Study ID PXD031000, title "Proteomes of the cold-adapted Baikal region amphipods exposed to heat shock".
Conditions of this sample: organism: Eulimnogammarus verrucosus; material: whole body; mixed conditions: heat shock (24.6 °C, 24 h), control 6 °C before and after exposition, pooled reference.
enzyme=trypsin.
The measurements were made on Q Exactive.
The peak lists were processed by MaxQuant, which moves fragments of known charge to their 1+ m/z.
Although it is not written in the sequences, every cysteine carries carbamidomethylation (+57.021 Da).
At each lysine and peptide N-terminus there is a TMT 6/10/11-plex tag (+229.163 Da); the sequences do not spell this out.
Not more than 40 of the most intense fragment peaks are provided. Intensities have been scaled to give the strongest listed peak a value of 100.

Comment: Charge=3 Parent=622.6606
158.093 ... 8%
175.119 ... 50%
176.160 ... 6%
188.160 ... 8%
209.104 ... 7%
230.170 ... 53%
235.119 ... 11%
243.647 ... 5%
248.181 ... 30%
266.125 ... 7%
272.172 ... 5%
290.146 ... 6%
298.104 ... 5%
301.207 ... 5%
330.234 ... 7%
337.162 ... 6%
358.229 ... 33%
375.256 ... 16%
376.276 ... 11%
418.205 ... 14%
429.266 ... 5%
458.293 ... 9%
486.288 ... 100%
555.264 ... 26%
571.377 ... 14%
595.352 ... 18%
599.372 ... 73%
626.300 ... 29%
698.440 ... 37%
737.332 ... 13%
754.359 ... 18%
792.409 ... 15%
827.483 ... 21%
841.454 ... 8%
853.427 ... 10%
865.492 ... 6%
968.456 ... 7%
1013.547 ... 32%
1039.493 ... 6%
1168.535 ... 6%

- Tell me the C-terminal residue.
  Arginine (R).

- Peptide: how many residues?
  It contains 14 residues.

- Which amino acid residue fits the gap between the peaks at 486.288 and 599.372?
  Gap of 113.084 observed, consistent with residue mass 113.084 for leucine or isoleucine (L/I).

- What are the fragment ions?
  y1-NH3+ 158.093, y1+ 175.119, internal-AH 209.104, tag ion 230.170, internal-HQ 266.125, y2+ 290.146, a1+ 330.234, internal-QAH 337.162, b1+ 358.229, y3+ 418.205, a2+ 458.293, b2+ 486.288, y4+ 555.264, a3+ 571.377, b3+ 599.372, y5+ 626.300, b4+ 698.440, y6-NH3+ 737.332, y6+ 754.359, b5+ 827.483, y7+ 853.427, y8+ 968.456, b7+ 1013.547, y9+ 1039.493, y10+ 1168.535

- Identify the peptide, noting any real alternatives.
  QQLVEADVQAHQDR
Reliability: high